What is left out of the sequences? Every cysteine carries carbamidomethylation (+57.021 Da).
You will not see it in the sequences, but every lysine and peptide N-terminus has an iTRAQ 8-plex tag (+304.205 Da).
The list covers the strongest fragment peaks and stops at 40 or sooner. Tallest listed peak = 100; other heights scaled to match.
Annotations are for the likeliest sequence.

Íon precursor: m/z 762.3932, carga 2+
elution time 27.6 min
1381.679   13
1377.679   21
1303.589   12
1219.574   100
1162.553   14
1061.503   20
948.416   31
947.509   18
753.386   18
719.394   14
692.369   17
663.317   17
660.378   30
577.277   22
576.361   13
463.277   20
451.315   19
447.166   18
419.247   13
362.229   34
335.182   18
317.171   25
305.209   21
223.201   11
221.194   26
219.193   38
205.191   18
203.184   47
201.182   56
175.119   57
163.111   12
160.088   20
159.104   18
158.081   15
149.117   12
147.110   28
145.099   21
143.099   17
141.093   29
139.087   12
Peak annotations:
175.119  y1
577.277  y4
948.416  y8
1061.503  y9
1162.553  y10
362.229  b1
463.277  b2
576.361  b3
947.509  b7
447.166  y3-NH3
753.386  parent-H2O++
Top hit: GTLGANEICER 0.99
Mods: only the fixed ones; Molecular formula: C55[13C]7H106N19[15N]O22S; Calculated monoisotopic mass: 1522.7716 Da; Error: +0.1 ppm; Intensity explained: 27%; Cleavages seen: 5 of 10; Precursor neutral mass: 1522.772 Da; Specificity: one end was not made by the enzyme

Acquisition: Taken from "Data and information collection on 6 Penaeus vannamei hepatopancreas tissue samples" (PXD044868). Biological source: Penaeus vannamei. Sample details: material: hepatopancreas; treatment: white spot syndrome virus infection; time: 12 h post infection. Digestion was done with trypsin. The instrument in this experiment was Q Exactive HF.